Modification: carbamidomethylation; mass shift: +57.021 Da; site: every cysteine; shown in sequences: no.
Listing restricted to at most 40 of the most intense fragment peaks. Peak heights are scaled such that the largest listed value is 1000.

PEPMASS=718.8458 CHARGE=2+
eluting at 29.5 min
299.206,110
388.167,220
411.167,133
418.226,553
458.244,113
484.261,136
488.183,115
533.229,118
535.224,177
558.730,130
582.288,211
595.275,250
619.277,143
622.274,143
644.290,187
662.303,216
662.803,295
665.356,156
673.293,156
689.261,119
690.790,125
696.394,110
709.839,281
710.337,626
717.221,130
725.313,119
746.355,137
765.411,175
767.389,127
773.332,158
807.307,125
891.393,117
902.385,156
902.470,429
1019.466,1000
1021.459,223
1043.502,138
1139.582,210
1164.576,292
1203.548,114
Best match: LCNFHTFVPSSK (very strong, 99%)
Modifications: only the fixed ones
Theoretical neutral mass: 1435.6918 Da
Share of listed intensity explained: 54%
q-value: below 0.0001
Measured neutral mass: 1435.677 Da
What each peak is:
1019.466  b8
710.337  parent-17^2
418.226  y4
902.470  y8
662.803  y11^2 iso1
709.839  parent-18^2
388.167  b3
662.303  y11^2
582.288  y10^2
535.224  b4
765.411  y7
773.332  b6
902.385  b7-18
1203.548  b10

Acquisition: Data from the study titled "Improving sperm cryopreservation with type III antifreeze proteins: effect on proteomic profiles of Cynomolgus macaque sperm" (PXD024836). Sample conditions: organism: Macaca fascicularis; material: sperm. The digest was prepared with trypsin. These spectra were measured on timsTOF Pro.